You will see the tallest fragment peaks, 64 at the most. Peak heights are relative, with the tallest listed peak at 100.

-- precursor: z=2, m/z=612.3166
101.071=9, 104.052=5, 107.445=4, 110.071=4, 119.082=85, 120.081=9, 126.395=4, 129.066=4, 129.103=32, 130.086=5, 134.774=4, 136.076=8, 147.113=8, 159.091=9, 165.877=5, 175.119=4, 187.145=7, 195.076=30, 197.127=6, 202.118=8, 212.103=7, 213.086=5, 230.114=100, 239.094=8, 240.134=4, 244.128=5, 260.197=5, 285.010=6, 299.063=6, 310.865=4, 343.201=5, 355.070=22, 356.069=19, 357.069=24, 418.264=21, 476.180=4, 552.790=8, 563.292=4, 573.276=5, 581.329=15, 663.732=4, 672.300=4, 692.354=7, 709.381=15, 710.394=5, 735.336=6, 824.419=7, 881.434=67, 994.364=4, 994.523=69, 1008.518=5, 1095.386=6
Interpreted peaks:
- b2, 230.114
- y9, 994.523
- y8, 881.434
- y1-H2O, 129.103
- y4, 418.264
- y5, 581.329
- y6, 709.381
- Q immonium, 101.071
- a2, 202.118
- y1, 147.113
- Y immonium, 136.076
- y10-H2O(2+), 552.790
- b2-H2O, 212.103
- y6-NH3, 692.354
- y7, 824.419
- y1-NH3, 130.086
- b2-NH3, 213.086
- b3, 343.201
- y2, 260.197
What it could be:
  TQLGDQYSALK (prob. 99%)
Modifications: none
Elemental formula: C53H86N14O19
Monoisotopic mass: 1222.6194 Da
Explained intensity: 55%
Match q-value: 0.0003
Source protein: Foldase protein PrsA (prsA, A0AAP7NCD6)
Observed mass: 1222.619 Da
Order not shown by the fragments: T1-Q2, S8-A9

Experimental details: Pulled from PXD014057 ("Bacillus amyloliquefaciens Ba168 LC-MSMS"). Sampled organism(s): Bacillus amyloliquefaciens. Protease: trypsin. Instrument | Q Exactive.